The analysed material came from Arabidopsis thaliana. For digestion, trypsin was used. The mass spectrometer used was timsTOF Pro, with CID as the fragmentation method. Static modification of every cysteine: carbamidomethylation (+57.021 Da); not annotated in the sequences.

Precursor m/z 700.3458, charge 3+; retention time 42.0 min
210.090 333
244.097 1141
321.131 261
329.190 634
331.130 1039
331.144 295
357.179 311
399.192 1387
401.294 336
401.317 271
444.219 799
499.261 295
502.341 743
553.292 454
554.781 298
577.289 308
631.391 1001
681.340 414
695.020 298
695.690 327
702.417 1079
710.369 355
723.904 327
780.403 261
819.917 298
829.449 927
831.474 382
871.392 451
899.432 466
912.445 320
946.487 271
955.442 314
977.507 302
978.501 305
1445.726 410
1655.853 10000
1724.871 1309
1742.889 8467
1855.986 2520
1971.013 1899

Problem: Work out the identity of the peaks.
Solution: y3 +LLR (401.294), y4 +T (502.341), y5 +E (631.391), y6 +A (702.417), y7 +E (831.474), y8 +D (946.487), y12 (1445.726), y14 +PL (1655.853), y15 +S (1742.889), y16 +L (1855.986), y17 +D (1971.013), b3 +GAD (244.097), b4 +L (357.179), b5 +S (444.219), b11++ (577.289), y14-NH3++ (819.917), y15-H2O (1724.871), y17-NH3++ (977.507), int. PLRNND (710.369)

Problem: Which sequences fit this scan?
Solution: GADLSPLRNNDDEAETLLR
Est. probability: 99%
Other contenders: n/a

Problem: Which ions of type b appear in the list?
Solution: b3, b4, b5 and b11.

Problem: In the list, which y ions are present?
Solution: y3, y4, y5, y6, y7, y8, y12, y14, y15, y16 and y17.